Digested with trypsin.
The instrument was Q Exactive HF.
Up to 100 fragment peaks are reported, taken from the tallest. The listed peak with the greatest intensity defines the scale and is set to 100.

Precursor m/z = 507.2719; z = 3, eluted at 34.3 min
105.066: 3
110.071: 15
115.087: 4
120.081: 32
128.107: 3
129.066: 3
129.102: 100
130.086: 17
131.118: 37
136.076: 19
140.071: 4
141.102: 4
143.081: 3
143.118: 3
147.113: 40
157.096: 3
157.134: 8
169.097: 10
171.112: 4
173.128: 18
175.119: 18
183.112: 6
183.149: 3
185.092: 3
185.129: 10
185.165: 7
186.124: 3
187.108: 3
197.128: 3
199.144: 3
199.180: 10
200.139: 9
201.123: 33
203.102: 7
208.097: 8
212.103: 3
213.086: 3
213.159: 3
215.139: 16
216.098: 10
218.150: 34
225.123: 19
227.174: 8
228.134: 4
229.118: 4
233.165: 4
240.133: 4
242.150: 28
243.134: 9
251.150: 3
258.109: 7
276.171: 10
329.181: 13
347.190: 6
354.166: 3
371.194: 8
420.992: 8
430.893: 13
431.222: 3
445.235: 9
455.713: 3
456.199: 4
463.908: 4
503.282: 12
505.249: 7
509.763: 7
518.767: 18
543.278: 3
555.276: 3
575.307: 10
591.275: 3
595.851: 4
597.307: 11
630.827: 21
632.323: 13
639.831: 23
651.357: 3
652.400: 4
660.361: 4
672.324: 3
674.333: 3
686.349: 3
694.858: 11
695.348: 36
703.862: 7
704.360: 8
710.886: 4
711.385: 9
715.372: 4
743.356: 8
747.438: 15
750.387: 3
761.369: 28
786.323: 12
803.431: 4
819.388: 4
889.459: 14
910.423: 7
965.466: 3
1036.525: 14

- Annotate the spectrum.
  {"y1 +K": 147.11, "y2 +A": 218.15, "y3 +E": 347.19, "y5 +GV": 503.28, "y6 +E": 632.32, "y7 +E": 761.37, "y8 +K": 889.46, "y8^2": 445.24, "y9 +F": 1036.53, "y9^2": 518.77, "y10^2 +L": 575.31, "y11^2 +E": 639.83, "y12^2 +Q": 703.86, "b2 +LQ": 242.15, "b3 +E": 371.19, "y1-H2O": 129.10, "y1-NH3": 130.09, "y2-H2O": 200.14, "y2-NH3": 201.12, "y3-H2O": 329.18, "y7-H2O": 743.36, "y9-H2O^2": 509.76, "y11-H2O^2": 630.83, "y12-H2O^2": 694.86, "y12-NH3^2": 695.35, "b2-NH3": 225.12, "b3-NH3": 354.17, "int GV": 157.10, "int EL-CO": 215.14, "int VE": 229.12, "int EL": 243.13, "int QE": 258.11, "int FK": 276.17, "F immonium": 120.08, "y12^2 iso1": 704.36}

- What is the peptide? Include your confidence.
  #1 LQELFKEEGVEAK (99%)